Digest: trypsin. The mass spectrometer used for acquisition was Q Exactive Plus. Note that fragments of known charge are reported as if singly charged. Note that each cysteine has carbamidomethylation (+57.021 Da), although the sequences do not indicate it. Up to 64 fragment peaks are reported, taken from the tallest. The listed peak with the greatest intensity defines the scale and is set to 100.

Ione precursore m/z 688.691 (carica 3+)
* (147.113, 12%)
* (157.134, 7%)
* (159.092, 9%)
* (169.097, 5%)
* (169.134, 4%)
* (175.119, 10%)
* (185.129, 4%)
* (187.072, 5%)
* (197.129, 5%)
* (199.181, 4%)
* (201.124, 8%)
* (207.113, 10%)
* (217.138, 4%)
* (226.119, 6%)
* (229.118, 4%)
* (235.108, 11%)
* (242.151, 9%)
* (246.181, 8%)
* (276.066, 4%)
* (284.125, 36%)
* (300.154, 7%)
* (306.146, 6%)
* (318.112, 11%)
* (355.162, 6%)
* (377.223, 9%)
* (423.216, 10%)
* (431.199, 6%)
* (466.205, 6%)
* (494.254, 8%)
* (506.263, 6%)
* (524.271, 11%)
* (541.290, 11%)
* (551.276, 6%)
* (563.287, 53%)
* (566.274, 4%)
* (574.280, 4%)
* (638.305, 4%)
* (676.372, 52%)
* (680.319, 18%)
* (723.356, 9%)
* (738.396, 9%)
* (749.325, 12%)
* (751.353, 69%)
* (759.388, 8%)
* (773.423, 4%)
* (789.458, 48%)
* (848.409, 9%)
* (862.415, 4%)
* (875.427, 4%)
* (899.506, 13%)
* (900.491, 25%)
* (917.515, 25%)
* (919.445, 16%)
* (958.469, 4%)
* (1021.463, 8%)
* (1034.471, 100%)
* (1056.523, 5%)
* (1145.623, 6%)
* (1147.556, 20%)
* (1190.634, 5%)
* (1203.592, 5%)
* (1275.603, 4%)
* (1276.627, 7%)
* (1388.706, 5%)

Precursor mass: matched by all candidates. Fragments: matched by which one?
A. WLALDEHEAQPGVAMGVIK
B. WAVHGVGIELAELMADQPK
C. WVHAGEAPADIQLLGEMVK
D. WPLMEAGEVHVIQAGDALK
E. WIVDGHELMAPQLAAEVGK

Best fit: C

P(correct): 0.99
What each peak is: 1034.471 b10, 751.353 b7, 563.287 y5, 676.372 y6, 789.458 y7, 284.125 internal PAD, 917.515 y8, 900.491 y8-NH3, 1147.556 b11, 680.319 b6, 919.445 b9, 899.506 y8-H2O, 147.113 y1, 318.112 internal GEM, 423.216 b3, 723.356 a7, 242.151 internal IQ, 377.223 y3, 159.092 W immonium, 848.409 b8, 201.124 internal DI-CO, 494.254 b4, 246.181 y2, 300.154 internal ADI, 355.162 internal GEAP, 431.199 internal LGEM, 506.263 y4, 551.276 b5, 1145.623 y10, 1388.706 b13, 187.072 internal GE, 169.097 internal AP, 1275.603 b12, 574.280 b11++, 229.118 internal DI, 638.305 b12++